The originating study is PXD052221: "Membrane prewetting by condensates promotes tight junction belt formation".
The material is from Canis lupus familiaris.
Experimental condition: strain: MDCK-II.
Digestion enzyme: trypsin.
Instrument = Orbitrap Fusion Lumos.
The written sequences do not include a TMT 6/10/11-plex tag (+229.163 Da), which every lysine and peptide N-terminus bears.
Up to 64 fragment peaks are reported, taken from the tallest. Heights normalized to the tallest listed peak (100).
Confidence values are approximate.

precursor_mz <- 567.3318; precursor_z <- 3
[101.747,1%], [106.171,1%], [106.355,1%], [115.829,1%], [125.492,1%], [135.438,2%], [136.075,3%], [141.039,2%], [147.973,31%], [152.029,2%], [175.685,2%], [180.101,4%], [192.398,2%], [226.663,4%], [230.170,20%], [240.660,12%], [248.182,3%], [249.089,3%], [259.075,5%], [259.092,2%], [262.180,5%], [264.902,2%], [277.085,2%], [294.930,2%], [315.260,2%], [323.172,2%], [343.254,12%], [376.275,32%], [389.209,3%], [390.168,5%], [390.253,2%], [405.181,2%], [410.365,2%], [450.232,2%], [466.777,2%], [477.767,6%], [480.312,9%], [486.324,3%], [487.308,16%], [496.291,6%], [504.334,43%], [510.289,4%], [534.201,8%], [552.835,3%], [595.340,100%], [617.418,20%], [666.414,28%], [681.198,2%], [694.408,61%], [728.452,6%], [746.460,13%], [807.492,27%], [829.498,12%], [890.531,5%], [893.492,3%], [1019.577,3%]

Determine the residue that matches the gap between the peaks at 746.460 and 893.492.
It works out to 147.032, which fits methionine (M) with oxidation (residue mass 147.035).

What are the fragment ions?
230.170 → whole tag
240.660 → b(2)²⁺
249.089 → int. M[Oxidation]E-CO
259.075 → int. M[Oxidation]E-H2O
277.085 → int. M[Oxidation]E
315.260 → a(1)
343.254 → b(1)
376.275 → y(1)
390.168 → int. LM[Oxidation]E
477.767 → b(6)²⁺
480.312 → b(2)
486.324 → y(2)-H2O
487.308 → y(2)-NH3
504.334 → y(2)
595.340 → b(3)
617.418 → y(3)
666.414 → a(4)
694.408 → b(4)
728.452 → y(4)-H2O
746.460 → y(4)
807.492 → b(5)
829.498 → y(5)-CH4SO
890.531 → b(6)-CH4SO
893.492 → y(5)
1019.577 → b(7)-CH4SO

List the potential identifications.
LHDVLM[Oxidation]ELQK
Estimated confidence: 99%
Other candidates: nothing close

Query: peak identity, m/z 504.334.
At m/z 504.334 the ion is y(2), which denotes the last 2 residues (QK), charge 1+.

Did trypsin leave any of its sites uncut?
No missed cleavages.

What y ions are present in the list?
y1, y2, y3, y4 and y5.

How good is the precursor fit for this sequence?
Against the calculated m/z of 567.3321, the error is -0.5 ppm.